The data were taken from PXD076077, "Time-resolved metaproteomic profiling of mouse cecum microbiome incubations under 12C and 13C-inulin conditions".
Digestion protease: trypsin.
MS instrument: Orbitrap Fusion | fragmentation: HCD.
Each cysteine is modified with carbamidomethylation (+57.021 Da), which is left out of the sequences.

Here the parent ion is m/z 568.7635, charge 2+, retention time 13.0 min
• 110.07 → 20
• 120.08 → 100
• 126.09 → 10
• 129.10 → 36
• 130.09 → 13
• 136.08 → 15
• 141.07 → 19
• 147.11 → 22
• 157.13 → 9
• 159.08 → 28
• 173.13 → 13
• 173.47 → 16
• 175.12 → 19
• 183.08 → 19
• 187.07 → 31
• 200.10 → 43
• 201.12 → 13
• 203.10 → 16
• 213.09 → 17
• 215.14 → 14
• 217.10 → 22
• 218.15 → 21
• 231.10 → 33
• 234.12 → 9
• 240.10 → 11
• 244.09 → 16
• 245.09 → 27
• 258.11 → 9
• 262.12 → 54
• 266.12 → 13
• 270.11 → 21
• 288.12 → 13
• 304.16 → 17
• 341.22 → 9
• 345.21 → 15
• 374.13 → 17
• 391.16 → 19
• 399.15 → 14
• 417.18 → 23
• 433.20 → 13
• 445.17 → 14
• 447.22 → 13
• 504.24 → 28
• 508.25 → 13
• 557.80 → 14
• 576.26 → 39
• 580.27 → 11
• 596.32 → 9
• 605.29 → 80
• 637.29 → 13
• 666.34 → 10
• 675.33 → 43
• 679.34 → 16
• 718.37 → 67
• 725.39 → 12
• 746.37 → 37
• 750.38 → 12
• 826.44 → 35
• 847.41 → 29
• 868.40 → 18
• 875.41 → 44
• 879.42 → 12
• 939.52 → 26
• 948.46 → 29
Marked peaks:
* 120.08 = immonium F
* 129.10 = y1-18
* 130.09 = y1-17
* 147.11 = y1
* 201.12 = y2-17
* 218.15 = y2
* 234.12 = a2
* 245.09 = b2-17
* 262.12 = b2
* 374.13 = b3-17
* 391.16 = b3
* 445.17 = b4-17
* 447.22 = y4
* 576.26 = y5
* 675.33 = y6
* 746.37 = y7
* 875.41 = y8
Leading candidate: FNEAVENDAK
Conf.: 0.99
Other contenders: none close
Chemical formula: C48H73N13O19
Calculated monoisotopic mass: 1135.5146 Da
Mass error: -1.9 ppm
Intensity explained: 35%
Observed mass: 1135.512 Da
Likely co-fragmented peptide: GETELTAEER (2+, m/z 567.77): y1 175.12, b2 187.07, b3 288.12, y2 304.16, y3 433.20, y4 504.24, y5 605.29, y6 718.37, y7 847.41, y8 948.46